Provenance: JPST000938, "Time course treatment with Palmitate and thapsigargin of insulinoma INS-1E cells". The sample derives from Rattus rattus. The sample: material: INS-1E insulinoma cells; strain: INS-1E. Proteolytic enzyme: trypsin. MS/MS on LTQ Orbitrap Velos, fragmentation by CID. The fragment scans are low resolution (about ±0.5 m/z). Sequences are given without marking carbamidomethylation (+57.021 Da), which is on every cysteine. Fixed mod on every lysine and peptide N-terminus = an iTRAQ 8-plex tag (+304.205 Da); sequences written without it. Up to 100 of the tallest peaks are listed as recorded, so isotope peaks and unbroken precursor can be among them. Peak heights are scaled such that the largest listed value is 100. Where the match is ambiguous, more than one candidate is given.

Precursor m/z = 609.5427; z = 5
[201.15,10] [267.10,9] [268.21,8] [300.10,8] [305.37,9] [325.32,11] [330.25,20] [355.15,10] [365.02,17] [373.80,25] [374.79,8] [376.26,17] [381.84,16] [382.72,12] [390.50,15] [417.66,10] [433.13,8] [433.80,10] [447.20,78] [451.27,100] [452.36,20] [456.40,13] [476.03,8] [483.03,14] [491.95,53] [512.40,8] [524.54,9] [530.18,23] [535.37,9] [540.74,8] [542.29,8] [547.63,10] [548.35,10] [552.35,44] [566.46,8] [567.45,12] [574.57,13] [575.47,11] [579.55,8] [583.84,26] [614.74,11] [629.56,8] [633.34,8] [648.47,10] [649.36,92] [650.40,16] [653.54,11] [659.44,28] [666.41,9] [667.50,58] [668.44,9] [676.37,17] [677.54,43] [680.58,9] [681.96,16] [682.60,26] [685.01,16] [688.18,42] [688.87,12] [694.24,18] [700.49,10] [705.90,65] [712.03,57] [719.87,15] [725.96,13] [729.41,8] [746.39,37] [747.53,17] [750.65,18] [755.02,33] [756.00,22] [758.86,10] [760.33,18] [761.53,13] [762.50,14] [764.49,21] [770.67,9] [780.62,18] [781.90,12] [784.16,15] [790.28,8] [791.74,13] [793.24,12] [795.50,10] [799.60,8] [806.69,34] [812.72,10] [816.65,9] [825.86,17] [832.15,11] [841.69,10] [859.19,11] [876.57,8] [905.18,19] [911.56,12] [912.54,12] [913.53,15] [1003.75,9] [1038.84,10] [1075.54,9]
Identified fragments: 451.27: y1 +K | 552.35: y2 +T | 667.50: y3 +D | 780.62: y4 +L | 476.03: y6^2 +VA | 825.86: y12^2 | 712.03: y17^3 | 376.26: b1 +A | 447.20: b2 +A | 548.35: b3 +T | 677.54: b4 +E | 764.49: b5 +S | 911.56: b6 +F | 491.95: b7^2 +A | 746.39: b5-H2O | 659.44: b4-H2O or y15^3 | 452.36: y1 isotope | 668.44: y3 isotope | 747.53: b5-H2O isotope
Possible identities: {"AATESFASDPILYRPVAVALDTK": "very high, 99%"}
Mods: only the fixed ones | Share of listed intensity explained: 35% | Bond coverage: 13 of 22 | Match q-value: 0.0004 | Observed mass: 3042.677 Da